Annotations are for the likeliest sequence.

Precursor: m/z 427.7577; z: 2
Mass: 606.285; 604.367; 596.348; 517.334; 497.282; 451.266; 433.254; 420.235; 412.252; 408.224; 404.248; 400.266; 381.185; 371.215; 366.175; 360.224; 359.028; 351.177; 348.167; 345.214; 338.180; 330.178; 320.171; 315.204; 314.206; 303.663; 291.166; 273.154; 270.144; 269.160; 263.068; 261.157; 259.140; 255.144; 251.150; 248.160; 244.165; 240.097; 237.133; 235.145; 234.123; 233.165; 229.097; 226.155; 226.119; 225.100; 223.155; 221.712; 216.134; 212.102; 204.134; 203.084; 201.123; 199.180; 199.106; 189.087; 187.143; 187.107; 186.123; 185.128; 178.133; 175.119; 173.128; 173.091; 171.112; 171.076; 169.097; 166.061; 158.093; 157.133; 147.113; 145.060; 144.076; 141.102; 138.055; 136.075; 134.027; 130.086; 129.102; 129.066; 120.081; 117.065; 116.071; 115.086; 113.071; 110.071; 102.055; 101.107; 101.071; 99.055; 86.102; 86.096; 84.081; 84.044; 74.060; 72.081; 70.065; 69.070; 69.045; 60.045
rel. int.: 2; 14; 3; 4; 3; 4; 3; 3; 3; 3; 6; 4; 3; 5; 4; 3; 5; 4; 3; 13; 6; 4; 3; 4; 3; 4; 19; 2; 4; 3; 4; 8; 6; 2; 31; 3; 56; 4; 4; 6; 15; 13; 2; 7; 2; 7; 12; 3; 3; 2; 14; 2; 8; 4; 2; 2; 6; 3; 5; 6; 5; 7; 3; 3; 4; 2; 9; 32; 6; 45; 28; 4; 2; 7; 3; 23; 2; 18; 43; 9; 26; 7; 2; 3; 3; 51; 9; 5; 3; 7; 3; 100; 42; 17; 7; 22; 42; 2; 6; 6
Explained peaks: 60.045 is Imm-S; 84.081 is Imm-K-NH3; 86.096 is Imm-L/I; 101.107 is Imm-K; 110.071 is Imm-H; 129.102 is y1-H2O; 130.086 is y1-NH3; 147.113 is y1; 186.123 is y2-H2O; 187.107 is y2-NH3; 204.134 is y2; 223.155 is a2; 251.150 is b2; 273.154 is y3-H2O; 291.166 is y3; 314.206 is internal-SLL; 320.171 is b3-H2O; 338.180 is b3; 371.215 is y7++; 404.248 is y4; 433.254 is b4-H2O; 451.266 is b4; 517.334 is y5; 604.367 is y6
Leading candidate: IHSLLSGK - good, 90%
Modifications: none; Chemical formula: C38H67N11O11; Calculated mass: 853.5022 Da; Share of listed intensity explained: 42%; Backbone bonds with an ion: 7 of 7; Order not fixed by the main ion series: none

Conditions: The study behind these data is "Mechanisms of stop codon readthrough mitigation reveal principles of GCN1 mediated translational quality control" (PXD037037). The study's record names Caenorhabditis elegans and Homo sapiens. The sample was digested using trypsin. Acquisition details: instrument Q Exactive HF, fragmentation HCD.